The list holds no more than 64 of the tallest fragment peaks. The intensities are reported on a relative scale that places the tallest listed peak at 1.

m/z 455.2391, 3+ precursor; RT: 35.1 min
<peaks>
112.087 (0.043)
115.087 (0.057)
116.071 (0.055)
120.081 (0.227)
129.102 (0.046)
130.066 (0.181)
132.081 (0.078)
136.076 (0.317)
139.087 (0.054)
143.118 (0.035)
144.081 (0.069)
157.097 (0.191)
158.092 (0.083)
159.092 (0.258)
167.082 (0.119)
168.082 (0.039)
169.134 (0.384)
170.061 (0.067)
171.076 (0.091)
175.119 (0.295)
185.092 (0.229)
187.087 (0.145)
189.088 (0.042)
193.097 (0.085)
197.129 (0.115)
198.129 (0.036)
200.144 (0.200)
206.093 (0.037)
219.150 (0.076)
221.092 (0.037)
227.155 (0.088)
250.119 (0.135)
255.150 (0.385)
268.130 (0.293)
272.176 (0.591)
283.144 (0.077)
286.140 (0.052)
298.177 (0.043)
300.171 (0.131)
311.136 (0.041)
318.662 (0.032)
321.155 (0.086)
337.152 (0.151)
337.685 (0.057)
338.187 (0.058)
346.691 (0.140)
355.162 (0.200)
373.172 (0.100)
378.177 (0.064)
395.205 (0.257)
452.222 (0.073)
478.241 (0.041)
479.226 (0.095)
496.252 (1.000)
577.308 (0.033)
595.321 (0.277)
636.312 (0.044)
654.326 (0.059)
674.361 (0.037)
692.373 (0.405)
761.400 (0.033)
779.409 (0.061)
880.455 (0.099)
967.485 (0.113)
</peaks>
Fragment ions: {"y1": 175.119, "y3": 395.205, "y4": 496.252, "y5": 595.321, "y6": 692.373, "y6²⁺": 346.691, "y7": 779.409, "y8": 880.455, "y9": 967.485, "b2": 300.171, "y1-NH3": 158.092, "y2-NH3": 321.155, "y3-NH3": 378.177, "y4-H2O": 478.241, "y4-NH3": 479.226, "y5-H2O": 577.308, "y6-H2O": 674.361, "y6-H2O²⁺": 337.685, "y7-H2O": 761.400, "b6-H2O": 654.326, "a2": 272.176, "internal PS-CO": 157.097, "internal PS-H2O": 167.082, "internal PV-CO": 169.134, "internal ST-H2O": 171.076, "internal PS": 185.092, "internal ST": 189.088, "internal GY-CO": 193.097, "internal PV": 197.129, "internal GY": 221.092, "internal PST-H2O": 268.130, "internal PST": 286.140, "internal LPS": 298.177, "internal PSTS": 373.172, "imm. R-NH3": 112.087, "imm. Y": 136.076, "imm. W": 159.092}
Candidate: WLPSTSPVTGYR
Match confidence: near certain
Modified residues: none | Chemical formula: C63H94N16O18 | Error: +1.7 ppm | Share of listed intensity explained: 70% | Bonds covered: 9 of 11 | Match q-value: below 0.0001 | Source protein: Fibronectin (Fn1, P11276) | Residues: 1652-1663 | Species: Mus musculus | Neutral mass: 1362.695 Da | Order not fixed by the main ion series: W1-L2, G10-Y11

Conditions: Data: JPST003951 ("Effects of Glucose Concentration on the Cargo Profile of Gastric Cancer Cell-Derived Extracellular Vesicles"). The sample material stems from Mus musculus. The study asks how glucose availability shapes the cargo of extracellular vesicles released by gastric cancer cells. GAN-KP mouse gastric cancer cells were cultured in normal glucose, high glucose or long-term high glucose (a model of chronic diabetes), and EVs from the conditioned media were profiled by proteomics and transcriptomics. Cleaved with trypsin. The data come from Q Exactive.